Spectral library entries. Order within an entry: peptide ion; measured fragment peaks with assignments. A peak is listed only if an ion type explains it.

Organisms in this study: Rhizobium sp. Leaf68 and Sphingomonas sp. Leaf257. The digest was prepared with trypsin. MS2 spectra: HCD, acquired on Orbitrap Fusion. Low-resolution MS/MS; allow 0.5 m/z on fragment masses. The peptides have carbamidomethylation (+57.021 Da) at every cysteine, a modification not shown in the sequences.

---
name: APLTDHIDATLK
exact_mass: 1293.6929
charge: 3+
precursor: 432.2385
masses: [129.09,507.39,563.98,547.34,147.12,141.09,399.24,260.15,169.13,660.37,498.35,110.21,415.23]
heights: [100,66,52,50,39,38,36,34,27,27,18,17,17]
label: ["y1-H2O","y9^2","y10^2","y5","y1","a2","y7^2","y2","b2","y6","b5 or y9-H2O^2","immonium H","y4-NH3"]
P(correct): 0.99

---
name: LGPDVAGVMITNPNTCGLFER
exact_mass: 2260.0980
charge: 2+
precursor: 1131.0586
masses: [454.27,383.16,1093.47,709.44,1094.44,610.22,482.20,175.18,681.38,553.20,525.28,451.15,564.17,120.17]
heights: [100,91,90,77,68,59,57,54,47,46,42,38,36,36]
label: ["a5","b4","y9","b8","y9 M+1","b7","b5","y1","a8","b6","a6","y3","y4","immonium F"]
P(correct): 0.99

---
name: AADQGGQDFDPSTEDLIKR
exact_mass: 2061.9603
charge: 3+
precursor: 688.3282
masses: [529.90,1058.66,839.58,1059.59,143.09,115.09,773.59,961.55,587.43,718.54,258.09,874.54,660.99,811.07,644.43,175.11,437.81,120.09,358.16,416.38,303.20,386.14,875.59,443.18,903.61]
heights: [100,50,40,23,22,19,17,16,15,14,14,13,12,12,10,10,9,8,7,6,5,5,4,4,4]
label: ["y9^2","y9","y15^2","y9 M+1","b2","a2","y6 or y13-H2O^2","y8","y10^2","y12^2","b3","y7","y11^2","y14^2","y5","y1","y7^2","immonium F","a4","y3","y2","b4","y7 M+1","b5","y16^2"]
P(correct): 0.99

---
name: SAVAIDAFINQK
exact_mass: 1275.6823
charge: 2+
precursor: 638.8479
masses: [258.12,835.46,389.24,329.17,628.42,129.07,948.58,159.04,720.52,1019.57,502.35,649.39,131.10,120.07,311.17,629.47,372.17,301.19,836.39,949.48,503.34,147.10]
heights: [100,88,61,56,48,47,44,42,40,37,29,26,25,21,17,15,13,12,11,11,10,10]
label: ["b3","y7","y3","b4","b7","y1-H2O","y8","b2","y6","y9","y4","y5","a2","immonium F","b4-H2O","b7 M+1","y3-NH3","a4","y7 M+1","y8 M+1","y4 M+1","y1"]
P(correct): 0.99